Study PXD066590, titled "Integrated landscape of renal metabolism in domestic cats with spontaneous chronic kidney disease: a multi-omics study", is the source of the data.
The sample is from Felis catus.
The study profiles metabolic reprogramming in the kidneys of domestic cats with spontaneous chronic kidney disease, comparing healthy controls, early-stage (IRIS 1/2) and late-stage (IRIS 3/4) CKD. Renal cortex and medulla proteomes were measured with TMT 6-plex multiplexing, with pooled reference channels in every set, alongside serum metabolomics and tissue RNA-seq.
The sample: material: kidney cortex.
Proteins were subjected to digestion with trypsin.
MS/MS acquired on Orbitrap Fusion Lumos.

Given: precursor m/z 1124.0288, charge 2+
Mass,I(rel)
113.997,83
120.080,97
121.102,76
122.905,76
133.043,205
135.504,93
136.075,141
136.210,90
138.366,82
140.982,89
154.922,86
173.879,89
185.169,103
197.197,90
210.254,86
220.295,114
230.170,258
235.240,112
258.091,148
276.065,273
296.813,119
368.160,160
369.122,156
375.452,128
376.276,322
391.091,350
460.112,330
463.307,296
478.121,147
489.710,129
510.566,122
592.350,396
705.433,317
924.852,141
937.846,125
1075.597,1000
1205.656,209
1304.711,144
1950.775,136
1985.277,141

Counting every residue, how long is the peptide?
Residues: 17.

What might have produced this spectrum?
C(cam)DDSVGYFVEPC(cam)IIESK(tmt)
Confidence: very strong, 99%

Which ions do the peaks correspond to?
120.080 -> Imm-F, 133.043 -> a1, 136.075 -> Imm-Y, 230.170 -> cleaved tag, 258.091 -> internal-PC(cam), 276.065 -> b2, 368.160 -> internal-GYF, 376.276 -> y1, 391.091 -> b3, 460.112 -> b4-H2O, 463.307 -> y2, 478.121 -> b4, 592.350 -> y3, 705.433 -> y4, 1075.597 -> y7

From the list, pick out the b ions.
b2, b3 and b4.

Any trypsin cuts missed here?
No.